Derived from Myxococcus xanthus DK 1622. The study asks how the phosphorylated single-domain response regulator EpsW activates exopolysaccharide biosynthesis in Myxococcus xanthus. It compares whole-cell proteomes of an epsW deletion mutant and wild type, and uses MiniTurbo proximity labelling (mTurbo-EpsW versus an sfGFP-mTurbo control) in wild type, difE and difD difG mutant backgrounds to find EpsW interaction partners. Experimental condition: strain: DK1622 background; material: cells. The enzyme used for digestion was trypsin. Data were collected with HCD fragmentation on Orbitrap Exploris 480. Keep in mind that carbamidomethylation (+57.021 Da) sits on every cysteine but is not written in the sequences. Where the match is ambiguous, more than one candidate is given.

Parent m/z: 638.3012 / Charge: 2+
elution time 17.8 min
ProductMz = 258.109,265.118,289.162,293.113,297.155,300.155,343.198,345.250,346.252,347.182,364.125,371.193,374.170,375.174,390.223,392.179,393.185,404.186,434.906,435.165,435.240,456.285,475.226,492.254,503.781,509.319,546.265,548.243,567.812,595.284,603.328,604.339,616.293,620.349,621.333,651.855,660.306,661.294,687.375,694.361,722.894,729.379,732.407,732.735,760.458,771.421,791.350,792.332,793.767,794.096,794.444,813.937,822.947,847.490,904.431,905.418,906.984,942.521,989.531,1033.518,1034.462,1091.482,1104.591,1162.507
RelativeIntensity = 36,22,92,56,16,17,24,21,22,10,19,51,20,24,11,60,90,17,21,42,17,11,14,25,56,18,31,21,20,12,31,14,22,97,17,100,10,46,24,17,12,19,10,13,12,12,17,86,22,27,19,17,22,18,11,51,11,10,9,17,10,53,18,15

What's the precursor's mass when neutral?
M = (m/z − 1.00728) × 2 = 1274.588 Da.

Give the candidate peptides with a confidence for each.
#1 LAGEIMDAAN(deam)NR (95%)

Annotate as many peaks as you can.
internal-AGE (258.109), y2 (289.162), internal-GEI (300.155), a4 (343.198), b4 (371.193), y3 (404.186), y4 (475.226), y5 (546.265), y6 (661.294), y7 (792.332), y8 (905.418), y9 (1034.462), y10 (1091.482), y11 (1162.507)

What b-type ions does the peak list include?
b4.